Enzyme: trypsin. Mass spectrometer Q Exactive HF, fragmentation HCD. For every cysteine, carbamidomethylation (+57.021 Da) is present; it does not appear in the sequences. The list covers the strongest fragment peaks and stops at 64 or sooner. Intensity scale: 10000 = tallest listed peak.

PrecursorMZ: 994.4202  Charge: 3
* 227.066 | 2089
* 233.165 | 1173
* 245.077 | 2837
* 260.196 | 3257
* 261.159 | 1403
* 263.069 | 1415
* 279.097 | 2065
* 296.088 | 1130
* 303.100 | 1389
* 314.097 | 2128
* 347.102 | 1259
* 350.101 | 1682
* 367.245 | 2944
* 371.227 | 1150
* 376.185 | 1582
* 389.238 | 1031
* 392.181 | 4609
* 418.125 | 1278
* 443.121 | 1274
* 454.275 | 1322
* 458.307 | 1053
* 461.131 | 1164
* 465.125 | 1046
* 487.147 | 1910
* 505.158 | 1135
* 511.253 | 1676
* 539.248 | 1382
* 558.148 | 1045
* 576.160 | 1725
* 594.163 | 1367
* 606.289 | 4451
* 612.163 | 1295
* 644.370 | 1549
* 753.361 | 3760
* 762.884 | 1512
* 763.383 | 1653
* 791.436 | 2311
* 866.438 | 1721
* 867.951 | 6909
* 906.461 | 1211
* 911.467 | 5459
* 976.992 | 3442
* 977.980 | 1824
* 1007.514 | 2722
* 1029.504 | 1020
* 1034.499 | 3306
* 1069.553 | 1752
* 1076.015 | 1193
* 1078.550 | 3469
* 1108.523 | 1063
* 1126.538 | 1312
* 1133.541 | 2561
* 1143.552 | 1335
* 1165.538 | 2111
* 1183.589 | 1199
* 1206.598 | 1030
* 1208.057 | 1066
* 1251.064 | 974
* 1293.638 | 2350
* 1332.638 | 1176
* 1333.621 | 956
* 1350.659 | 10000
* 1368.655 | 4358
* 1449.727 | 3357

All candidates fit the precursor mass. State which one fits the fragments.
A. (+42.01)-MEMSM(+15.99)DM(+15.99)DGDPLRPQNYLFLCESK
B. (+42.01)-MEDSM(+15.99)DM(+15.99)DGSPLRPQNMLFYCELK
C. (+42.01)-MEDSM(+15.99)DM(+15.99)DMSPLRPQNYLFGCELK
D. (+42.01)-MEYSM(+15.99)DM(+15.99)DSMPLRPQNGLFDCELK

Candidate C. b and y ions matched in the spectrum: 1 for A, 8 for B, 17 for C and 3 for D.

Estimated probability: 0.98
Annotated peaks:
ion	m/z
y11-H2O	1350.659
y14 2+	867.951
y15 2+	911.467
y5	606.289
y11	1368.655
y6	753.361
y16 2+	976.992
y17 2+	1034.499
y2	260.196
PLR internal	367.245
ED internal	245.077
y19 2+	1165.538
ED-H2O internal	227.066
b4-H2O	487.147
y7	866.438
DSM(+15.99) internal	350.101
y12 2+ isotope	763.383
y12 2+	762.884
M(+15.99)D internal	263.069
LF internal	261.159
b2	303.100
y9	1143.552
SPLR internal	454.275
b3	418.125
GCE internal	347.102
LF-CO internal	233.165
y3-H2O	371.227
b4	505.158
DSM(+15.99)D internal	465.125
y3	389.238
y8	1029.504